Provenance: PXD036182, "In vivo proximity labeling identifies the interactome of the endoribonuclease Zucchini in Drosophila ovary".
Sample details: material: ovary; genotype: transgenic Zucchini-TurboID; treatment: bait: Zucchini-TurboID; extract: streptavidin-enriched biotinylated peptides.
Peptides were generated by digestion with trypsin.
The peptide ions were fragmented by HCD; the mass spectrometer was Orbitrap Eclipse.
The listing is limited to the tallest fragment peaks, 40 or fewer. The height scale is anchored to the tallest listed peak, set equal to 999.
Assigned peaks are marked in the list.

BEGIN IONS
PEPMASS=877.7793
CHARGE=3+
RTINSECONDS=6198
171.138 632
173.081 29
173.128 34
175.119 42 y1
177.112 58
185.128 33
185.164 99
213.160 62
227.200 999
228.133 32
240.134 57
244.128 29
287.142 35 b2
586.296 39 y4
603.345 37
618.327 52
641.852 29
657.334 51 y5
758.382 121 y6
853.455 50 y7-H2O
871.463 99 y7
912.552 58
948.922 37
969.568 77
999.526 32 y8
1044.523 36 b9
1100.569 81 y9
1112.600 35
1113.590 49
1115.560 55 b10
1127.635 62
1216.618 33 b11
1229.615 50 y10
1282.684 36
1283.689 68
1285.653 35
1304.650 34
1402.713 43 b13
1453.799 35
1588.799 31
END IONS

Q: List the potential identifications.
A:
1. (ac)-MLASAWRSVATSVETQLTATYFR	99%
Probable second peptide in the scan: GTVAWVGSLLSGVYLSAGPIVSALANK/3 at m/z 877.49, with y6 = 603.345, y9 = 912.552, y10 = 969.568, y12 = 1127.635